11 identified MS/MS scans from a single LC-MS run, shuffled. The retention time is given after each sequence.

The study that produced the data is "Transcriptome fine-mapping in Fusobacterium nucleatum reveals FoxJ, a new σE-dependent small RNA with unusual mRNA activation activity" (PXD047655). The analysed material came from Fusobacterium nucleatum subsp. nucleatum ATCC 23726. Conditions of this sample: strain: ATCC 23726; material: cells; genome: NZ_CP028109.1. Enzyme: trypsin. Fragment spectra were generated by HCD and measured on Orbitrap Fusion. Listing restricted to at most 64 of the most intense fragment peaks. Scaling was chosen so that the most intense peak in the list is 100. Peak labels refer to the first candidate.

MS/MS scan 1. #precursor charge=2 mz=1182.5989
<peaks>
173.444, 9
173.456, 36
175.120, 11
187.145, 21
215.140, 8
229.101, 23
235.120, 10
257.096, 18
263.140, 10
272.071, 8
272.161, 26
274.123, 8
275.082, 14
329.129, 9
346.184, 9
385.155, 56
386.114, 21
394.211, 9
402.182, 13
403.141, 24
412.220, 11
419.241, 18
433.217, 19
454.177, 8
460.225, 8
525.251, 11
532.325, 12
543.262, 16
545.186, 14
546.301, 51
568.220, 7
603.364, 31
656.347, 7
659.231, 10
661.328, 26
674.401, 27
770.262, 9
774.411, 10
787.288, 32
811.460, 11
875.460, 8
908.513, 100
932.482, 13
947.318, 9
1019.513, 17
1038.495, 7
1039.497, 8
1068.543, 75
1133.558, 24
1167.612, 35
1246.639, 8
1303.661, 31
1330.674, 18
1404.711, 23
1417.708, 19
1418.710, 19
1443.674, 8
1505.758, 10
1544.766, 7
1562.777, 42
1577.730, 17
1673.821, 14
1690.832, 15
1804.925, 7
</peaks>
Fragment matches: [(175.12, "y1"), (187.15, "a2"), (215.14, "b2"), (272.16, "b3"), (346.18, "y3"), (433.22, "y4"), (543.26, "b6-H2O"), (546.30, "y5"), (656.35, "b7-H2O"), (661.33, "y6"), (774.41, "y7"), (875.46, "y8"), (932.48, "y9"), (1019.51, "y10"), (1133.56, "y11"), (1246.64, "y12"), (1303.66, "y13"), (1404.71, "y14"), (1505.76, "y15"), (1544.77, "y16-H2O"), (1562.78, "y16"), (1673.82, "y17-NH3"), (1690.83, "y17")]
Best hit: TIGMSALQGTTGLNSGTIDLSGNR (0.99)
Recorded at 92.2 min

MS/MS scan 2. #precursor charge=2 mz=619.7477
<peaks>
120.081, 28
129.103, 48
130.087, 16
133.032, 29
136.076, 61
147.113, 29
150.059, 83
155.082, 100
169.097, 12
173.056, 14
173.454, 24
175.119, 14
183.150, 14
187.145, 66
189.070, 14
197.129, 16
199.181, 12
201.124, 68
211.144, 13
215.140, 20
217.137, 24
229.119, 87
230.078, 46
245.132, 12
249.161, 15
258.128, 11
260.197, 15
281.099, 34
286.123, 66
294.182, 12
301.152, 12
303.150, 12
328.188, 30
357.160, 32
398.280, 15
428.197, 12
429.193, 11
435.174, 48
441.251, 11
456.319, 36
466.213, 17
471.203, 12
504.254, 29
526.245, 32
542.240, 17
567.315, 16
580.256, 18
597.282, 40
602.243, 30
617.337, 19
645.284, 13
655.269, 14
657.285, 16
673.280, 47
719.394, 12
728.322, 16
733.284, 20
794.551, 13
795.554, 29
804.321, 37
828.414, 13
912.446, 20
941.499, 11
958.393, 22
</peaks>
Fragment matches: [(150.06, "y1"), (169.10, "b2"), (281.10, "y2"), (286.12, "int. PMG"), (357.16, "b4"), (428.20, "b5"), (435.17, "y4"), (471.20, "int. PMGAGG"), (542.24, "b7"), (645.28, "a8"), (655.27, "b8-H2O"), (673.28, "b8"), (804.32, "b9"), (958.39, "b11")]
Best hit: APMGAGGMMPGMM (0.99)
Recorded at 92.9 min

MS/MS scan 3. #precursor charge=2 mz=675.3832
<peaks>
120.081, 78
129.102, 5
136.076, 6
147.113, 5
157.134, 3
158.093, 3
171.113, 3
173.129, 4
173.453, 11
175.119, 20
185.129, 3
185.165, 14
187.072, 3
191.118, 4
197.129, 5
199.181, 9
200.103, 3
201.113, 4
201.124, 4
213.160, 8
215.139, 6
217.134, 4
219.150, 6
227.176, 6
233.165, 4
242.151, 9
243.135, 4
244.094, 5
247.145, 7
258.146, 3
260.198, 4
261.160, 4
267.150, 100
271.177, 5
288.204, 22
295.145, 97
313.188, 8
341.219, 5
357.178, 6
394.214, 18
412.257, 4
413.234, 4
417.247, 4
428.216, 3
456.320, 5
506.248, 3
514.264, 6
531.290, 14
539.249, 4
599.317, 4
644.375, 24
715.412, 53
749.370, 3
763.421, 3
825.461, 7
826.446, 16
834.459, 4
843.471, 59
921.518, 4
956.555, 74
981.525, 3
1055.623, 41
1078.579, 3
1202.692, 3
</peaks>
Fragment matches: [(120.08, "immonium F"), (157.13, "int. AI-CO"), (158.09, "y1-NH3"), (175.12, "y1"), (185.13, "int. AI"), (185.17, "int. VL-CO"), (200.10, "int. QA"), (213.16, "int. VL"), (215.14, "int. EL-CO"), (219.15, "int. FV-CO"), (242.15, "int. LQ"), (243.14, "int. EL"), (244.09, "int. NE"), (247.15, "int. FV"), (267.15, "a2"), (271.18, "y2-NH3"), (288.20, "y2"), (295.15, "b2"), (313.19, "int. LQA"), (341.22, "int. VLQ"), (357.18, "int. INE"), (394.21, "b3"), (412.26, "int. VLQA"), (413.23, "y7-H2O²⁺"), (417.25, "y3"), (428.22, "int. AINE"), (514.26, "y4-NH3"), (531.29, "y4"), (644.38, "y5"), (715.41, "y6"), (825.46, "y7-H2O"), (826.45, "y7-NH3"), (843.47, "y7"), (956.56, "y8"), (1055.62, "y9"), (1202.69, "y10")]
Best hit: FFVLQAINELR (0.99)
Recorded at 118.5 min

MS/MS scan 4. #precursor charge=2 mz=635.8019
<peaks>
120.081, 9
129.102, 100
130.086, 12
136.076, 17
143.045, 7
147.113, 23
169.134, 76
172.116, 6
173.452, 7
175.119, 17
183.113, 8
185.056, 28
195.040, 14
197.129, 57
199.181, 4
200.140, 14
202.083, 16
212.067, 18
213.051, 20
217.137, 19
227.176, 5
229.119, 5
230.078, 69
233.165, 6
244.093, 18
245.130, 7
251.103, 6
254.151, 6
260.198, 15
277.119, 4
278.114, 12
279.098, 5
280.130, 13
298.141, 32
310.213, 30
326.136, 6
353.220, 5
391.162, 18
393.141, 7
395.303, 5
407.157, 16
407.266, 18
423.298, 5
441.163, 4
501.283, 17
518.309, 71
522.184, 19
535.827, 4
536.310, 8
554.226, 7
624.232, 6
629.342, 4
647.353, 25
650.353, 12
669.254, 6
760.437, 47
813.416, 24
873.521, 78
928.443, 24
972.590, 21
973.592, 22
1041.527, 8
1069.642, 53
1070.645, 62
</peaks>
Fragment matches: [(120.08, "immonium F"), (129.10, "y1-H2O"), (130.09, "y1-NH3"), (136.08, "immonium Y"), (147.11, "y1"), (202.08, "a2"), (212.07, "b2-H2O"), (213.05, "b2-NH3"), (230.08, "b2"), (260.20, "y2"), (326.14, "b3-NH3"), (391.16, "int. NEF"), (393.14, "int. DYN"), (407.16, "int. YNE"), (407.27, "y3"), (441.16, "b4-NH3"), (522.18, "int. DYNE"), (536.31, "y4"), (554.23, "int. YNEF"), (650.35, "y5"), (813.42, "y6"), (928.44, "y7"), (1041.53, "y8")]
Best hit: DNLDYNEFIK (0.99)
Likely also present: AKPVLLEPFVR, charge 2, m/z 634.89; its peaks: y1 175.12, b2 200.14, y4 518.31, y5 647.35, y6 760.44, y7 873.52, y8 972.59, y9 1069.64
Recorded at 83.2 min

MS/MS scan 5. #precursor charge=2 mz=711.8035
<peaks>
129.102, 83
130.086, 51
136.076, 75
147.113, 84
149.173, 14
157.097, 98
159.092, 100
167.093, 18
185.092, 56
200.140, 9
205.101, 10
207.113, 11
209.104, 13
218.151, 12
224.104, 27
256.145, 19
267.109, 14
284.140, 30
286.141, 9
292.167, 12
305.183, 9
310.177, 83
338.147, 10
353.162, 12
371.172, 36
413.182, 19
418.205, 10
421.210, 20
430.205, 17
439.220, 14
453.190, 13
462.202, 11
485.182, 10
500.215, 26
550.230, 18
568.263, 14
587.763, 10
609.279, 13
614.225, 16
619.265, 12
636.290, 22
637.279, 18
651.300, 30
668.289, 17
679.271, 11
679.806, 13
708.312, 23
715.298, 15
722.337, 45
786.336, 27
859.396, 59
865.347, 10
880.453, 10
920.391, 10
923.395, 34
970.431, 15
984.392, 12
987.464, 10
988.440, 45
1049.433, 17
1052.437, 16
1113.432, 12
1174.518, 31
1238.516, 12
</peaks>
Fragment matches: [(129.10, "y1-H2O"), (130.09, "y1-NH3"), (136.08, "immonium Y"), (147.11, "y1"), (157.10, "a2"), (159.09, "immonium W"), (185.09, "b2"), (209.10, "int. HA"), (256.15, "int. PW-CO"), (267.11, "int. EH"), (284.14, "int. PW"), (292.17, "y2-H2O"), (310.18, "y2"), (338.15, "int. EHA"), (353.16, "b3-H2O"), (371.17, "b3"), (413.18, "int. PWE"), (421.21, "y3-H2O"), (430.21, "y7-CH4SO²⁺"), (439.22, "y3"), (453.19, "int. WEH"), (462.20, "y7²⁺"), (485.18, "int. EHAM[Oxidation]"), (500.22, "b4"), (568.26, "y4"), (609.28, "a5"), (619.27, "b5-H2O"), (636.29, "y10-CH4SO²⁺"), (637.28, "b5"), (651.30, "y5-CH4SO"), (668.29, "y10²⁺"), (679.81, "parent-CH4SO²⁺"), (708.31, "b6"), (715.30, "y5"), (722.34, "y6-CH4SO"), (786.34, "y6"), (859.40, "y7-CH4SO"), (920.39, "b8-CH4SO"), (923.40, "y7"), (984.39, "b8"), (988.44, "y8-CH4SO"), (1049.43, "b9-CH4SO"), (1052.44, "y8"), (1113.43, "b9"), (1174.52, "y9-CH4SO"), (1238.52, "y9")]
Best hit: SPWEHAM[Oxidation]EEYK (0.99)
Recorded at 51.3 min

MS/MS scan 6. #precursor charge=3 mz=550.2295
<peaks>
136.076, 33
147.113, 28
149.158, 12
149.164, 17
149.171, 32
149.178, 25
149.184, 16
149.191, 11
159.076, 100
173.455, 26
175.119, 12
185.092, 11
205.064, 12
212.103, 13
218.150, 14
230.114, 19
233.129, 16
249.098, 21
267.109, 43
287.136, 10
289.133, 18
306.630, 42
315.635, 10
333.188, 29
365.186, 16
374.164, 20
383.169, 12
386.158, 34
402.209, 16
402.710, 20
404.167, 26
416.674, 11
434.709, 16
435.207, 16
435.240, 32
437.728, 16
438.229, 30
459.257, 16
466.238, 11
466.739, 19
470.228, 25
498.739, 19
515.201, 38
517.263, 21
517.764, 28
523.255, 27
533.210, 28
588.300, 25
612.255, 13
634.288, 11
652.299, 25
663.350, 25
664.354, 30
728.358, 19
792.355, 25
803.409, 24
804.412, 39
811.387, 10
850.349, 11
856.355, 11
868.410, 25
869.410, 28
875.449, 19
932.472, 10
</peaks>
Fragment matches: [(136.08, "immonium Y"), (147.11, "y1"), (218.15, "y2"), (249.10, "b2-H2O"), (267.11, "b2"), (306.63, "b5-H2O²⁺"), (315.64, "b5²⁺"), (365.19, "y3"), (386.16, "b3-H2O"), (404.17, "b3"), (416.67, "b7-H2O²⁺"), (459.26, "y5-CH4SO"), (515.20, "b4-H2O"), (523.26, "y5"), (533.21, "b4"), (588.30, "y6-CH4SO"), (612.26, "b5-H2O"), (634.29, "y6-H2O"), (652.30, "y6"), (792.36, "y8-CH4SO"), (850.35, "b7"), (856.36, "y8")]
Best hit: EHHEPYGM[Oxidation]ESAM[Oxidation]AK (0.99)
Likely also present: TGAGM[Oxidation]LDC[Carbamidomethyl]KK, charge 2, m/z 548.76; its peaks: b2 159.08, b3 230.11, b4 287.14, y3 435.24, y5 663.35
Recorded at 27.2 min

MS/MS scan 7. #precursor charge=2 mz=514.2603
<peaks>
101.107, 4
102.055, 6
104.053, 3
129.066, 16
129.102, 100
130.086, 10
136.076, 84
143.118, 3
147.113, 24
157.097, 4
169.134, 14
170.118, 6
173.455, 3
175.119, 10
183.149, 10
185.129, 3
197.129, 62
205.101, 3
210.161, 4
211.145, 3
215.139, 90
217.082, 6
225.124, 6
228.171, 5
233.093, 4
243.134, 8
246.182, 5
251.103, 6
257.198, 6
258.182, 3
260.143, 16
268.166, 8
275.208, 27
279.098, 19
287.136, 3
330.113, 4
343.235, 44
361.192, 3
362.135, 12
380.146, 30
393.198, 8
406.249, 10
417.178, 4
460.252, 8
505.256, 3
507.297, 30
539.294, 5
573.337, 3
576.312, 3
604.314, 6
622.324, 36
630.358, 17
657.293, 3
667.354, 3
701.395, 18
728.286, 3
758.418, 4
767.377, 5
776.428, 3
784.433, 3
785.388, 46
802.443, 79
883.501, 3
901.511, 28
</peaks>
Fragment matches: [(101.11, "immonium K"), (102.06, "a1"), (104.05, "immonium M"), (129.10, "y1-H2O"), (130.09, "y1-NH3"), (136.08, "immonium Y"), (147.11, "y1"), (215.14, "a2"), (217.08, "int. DT"), (225.12, "b2-H2O"), (243.13, "b2"), (251.10, "int. YD-CO"), (257.20, "y2-H2O"), (258.18, "y2-NH3"), (260.14, "int. MK"), (275.21, "y2"), (279.10, "int. YD"), (361.19, "int. TMK"), (362.14, "int. YDT-H2O"), (380.15, "int. YDT"), (393.20, "y6²⁺"), (406.25, "y3"), (505.26, "parent-H2O²⁺"), (507.30, "y4"), (604.31, "y5-H2O"), (622.32, "y5"), (767.38, "y6-H2O"), (785.39, "y6")]
Best hit: EIYDTMKK (0.99)
Recorded at 36.8 min

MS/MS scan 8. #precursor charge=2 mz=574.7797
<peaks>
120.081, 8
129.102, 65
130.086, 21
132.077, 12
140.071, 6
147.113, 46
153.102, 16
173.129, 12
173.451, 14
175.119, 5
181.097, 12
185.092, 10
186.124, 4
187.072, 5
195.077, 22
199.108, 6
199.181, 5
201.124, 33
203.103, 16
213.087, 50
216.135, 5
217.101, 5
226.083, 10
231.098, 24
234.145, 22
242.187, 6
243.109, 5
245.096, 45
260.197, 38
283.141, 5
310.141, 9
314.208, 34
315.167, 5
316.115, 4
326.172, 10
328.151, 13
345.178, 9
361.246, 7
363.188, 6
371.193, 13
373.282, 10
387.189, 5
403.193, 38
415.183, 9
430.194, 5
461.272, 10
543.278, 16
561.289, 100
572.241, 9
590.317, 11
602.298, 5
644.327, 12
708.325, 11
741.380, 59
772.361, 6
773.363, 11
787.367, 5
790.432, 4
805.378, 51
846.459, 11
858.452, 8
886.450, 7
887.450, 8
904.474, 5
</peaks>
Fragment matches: [(129.10, "y1-H2O"), (130.09, "y1-NH3"), (147.11, "y1"), (181.10, "int. PT-H2O"), (199.11, "int. PT"), (203.10, "a2"), (213.09, "b2-H2O"), (216.14, "y2-H2O"), (217.10, "int. PM[Oxidation]-CO"), (231.10, "b2"), (234.15, "y2"), (245.10, "int. PM[Oxidation]"), (310.14, "int. PTE-H2O"), (326.17, "b3-H2O"), (328.15, "int. PTE"), (345.18, "y3-H2O"), (363.19, "y3"), (371.19, "y7-CH4SO²⁺"), (403.19, "y7²⁺"), (415.18, "int. PTES"), (543.28, "y5-H2O"), (561.29, "y5"), (572.24, "int. PM[Oxidation]PTE"), (644.33, "y6-CH4SO"), (708.33, "y6"), (741.38, "y7-CH4SO"), (787.37, "y7-H2O"), (805.38, "y7")]
Best hit: ETIPM[Oxidation]PTESK (0.99)
Recorded at 41.9 min

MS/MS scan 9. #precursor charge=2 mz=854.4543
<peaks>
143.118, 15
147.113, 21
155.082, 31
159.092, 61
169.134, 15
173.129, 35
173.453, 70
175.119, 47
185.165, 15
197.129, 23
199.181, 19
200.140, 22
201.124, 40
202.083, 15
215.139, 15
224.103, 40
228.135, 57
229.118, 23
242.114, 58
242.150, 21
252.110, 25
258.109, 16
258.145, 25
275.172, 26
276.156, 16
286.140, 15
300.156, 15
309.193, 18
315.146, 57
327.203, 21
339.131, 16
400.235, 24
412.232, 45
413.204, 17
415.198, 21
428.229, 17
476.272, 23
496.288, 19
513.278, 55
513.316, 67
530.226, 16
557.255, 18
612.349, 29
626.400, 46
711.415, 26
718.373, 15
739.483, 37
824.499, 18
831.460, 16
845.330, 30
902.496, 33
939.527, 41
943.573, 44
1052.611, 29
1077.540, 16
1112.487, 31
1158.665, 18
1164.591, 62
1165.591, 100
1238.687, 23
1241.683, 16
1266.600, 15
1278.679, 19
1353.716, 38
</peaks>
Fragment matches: [(147.11, "y1"), (155.08, "b2"), (159.09, "immonium W"), (200.14, "y2-H2O"), (201.12, "y2-NH3"), (224.10, "b3-H2O"), (242.11, "b3"), (258.15, "y3-NH3"), (275.17, "y3"), (412.23, "y4"), (413.20, "int. PSID"), (415.20, "int. IDW"), (513.28, "y5"), (530.23, "int. DWLD"), (612.35, "y6"), (711.42, "y7"), (824.50, "y8"), (939.53, "y9"), (1052.61, "y10"), (1238.69, "y11"), (1278.68, "b12-H2O"), (1353.72, "y12")]
Best hit: GPSIDWLDIVVTHGAK (0.99)
Recorded at 115.2 min

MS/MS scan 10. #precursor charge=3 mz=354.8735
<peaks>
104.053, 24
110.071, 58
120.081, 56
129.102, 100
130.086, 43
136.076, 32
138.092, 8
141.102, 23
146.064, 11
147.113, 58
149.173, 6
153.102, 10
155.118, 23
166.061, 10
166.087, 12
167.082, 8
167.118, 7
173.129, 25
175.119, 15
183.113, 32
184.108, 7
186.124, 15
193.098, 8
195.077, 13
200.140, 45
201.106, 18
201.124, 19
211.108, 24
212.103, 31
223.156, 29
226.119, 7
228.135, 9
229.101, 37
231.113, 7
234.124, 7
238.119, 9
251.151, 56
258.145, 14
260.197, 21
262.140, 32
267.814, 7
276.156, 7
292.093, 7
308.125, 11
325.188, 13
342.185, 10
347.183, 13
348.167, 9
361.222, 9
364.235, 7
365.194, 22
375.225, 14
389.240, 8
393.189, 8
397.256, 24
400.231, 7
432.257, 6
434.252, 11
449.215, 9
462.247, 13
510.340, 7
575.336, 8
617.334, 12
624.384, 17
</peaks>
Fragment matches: [(110.07, "immonium H"), (129.10, "y1-H2O"), (130.09, "y1-NH3"), (147.11, "y1"), (200.14, "a2"), (211.11, "b2-NH3"), (228.14, "b2"), (260.20, "y2"), (325.19, "int. LNP"), (361.22, "y6²⁺"), (364.24, "int. IHL"), (365.19, "int. NIH"), (397.26, "y3"), (462.25, "int. PNIH"), (510.34, "y4"), (624.38, "y5")]
Best hit: NLNPNIHLK (0.99)
Recorded at 51.1 min

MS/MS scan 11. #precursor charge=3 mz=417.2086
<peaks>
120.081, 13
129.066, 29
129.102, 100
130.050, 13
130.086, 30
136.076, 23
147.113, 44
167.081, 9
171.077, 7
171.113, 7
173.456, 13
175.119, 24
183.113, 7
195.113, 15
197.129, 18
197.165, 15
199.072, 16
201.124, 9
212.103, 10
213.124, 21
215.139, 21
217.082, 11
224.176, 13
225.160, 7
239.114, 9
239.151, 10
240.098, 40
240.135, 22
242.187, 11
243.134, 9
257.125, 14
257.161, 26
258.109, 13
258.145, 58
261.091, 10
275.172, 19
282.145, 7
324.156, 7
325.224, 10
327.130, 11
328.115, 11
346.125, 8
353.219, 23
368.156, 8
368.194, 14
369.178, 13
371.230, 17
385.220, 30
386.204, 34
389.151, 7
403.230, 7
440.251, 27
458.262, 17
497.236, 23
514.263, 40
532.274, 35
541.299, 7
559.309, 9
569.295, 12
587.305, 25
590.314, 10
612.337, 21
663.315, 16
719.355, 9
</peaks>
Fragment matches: [(129.10, "y1-H2O"), (130.09, "y1-NH3"), (147.11, "y1"), (224.18, "b2-H2O"), (225.16, "b2-NH3"), (242.19, "b2"), (257.16, "y2-H2O"), (258.15, "y2-NH3"), (275.17, "y2"), (328.12, "int. ESE-H2O"), (346.13, "int. ESE"), (353.22, "b3-H2O"), (371.23, "b3"), (385.22, "y3-H2O"), (386.20, "y3-NH3"), (389.15, "int. MEQ"), (403.23, "y3"), (440.25, "b4-H2O"), (458.26, "b4"), (514.26, "y4-H2O"), (532.27, "y4"), (559.31, "a5"), (569.30, "b5-H2O"), (587.31, "b5"), (663.32, "y5")]
Best hit: KLESEMEQQK (0.99)
Recorded at 30.3 min